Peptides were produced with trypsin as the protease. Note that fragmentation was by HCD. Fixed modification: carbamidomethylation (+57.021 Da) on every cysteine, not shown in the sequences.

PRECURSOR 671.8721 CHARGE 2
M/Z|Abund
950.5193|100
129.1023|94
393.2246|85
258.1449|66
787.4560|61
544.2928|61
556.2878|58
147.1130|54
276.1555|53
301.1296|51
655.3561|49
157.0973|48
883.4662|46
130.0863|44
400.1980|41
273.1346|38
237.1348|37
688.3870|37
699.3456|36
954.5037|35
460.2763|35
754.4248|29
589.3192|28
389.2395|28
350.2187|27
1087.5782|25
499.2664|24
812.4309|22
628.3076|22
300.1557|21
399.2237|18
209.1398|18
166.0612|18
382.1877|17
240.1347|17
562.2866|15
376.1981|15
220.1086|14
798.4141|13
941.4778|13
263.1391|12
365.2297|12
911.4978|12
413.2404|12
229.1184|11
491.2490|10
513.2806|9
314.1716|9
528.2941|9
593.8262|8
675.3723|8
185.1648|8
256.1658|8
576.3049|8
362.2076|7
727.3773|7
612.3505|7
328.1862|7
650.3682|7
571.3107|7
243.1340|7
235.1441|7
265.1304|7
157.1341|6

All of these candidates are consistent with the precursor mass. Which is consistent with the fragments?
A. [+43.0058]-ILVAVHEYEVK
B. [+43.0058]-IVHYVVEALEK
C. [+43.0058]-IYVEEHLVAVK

The answer is B, [+43.0058]-IVHYVVEALEK.

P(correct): 99%
Peak identities: 950.52 [y8], 129.10 [a1], 393.22 [b3], 258.14 [y2-H2O], 787.46 [y7], 544.29 [y9++], 556.29 [b4], 147.11 [y1], 276.16 [y2], 301.13 [int(HY)], 655.36 [b5], 157.10 [b1], 883.47 [b7], 130.09 [y1-NH3], 400.20 [int(VHY)], 273.13 [int(HY-CO)], 237.13 [int(VH)], 688.39 [y6], 954.50 [b8], 460.28 [y4], 754.42 [b6], 589.32 [y5], 389.24 [y3], 1087.58 [y9], 499.27 [int(VHYV)], 300.16 [int(VEA)], 399.22 [int(VVEA)], 209.14 [int(VH-CO)], 263.14 [int(YV)], 365.23 [a3], 413.24 [int(VEAL)], 229.12 [int(VE)], 491.25 [int(YVVE)], 314.17 [int(EAL)], 528.29 [a4], 593.83 [y10++], 256.17 [b2], 362.21 [int(YVV)], 328.19 [int(VVE)], 571.31 [y5-H2O], 243.13 [int(LE)], 235.14 [int(YV-CO)]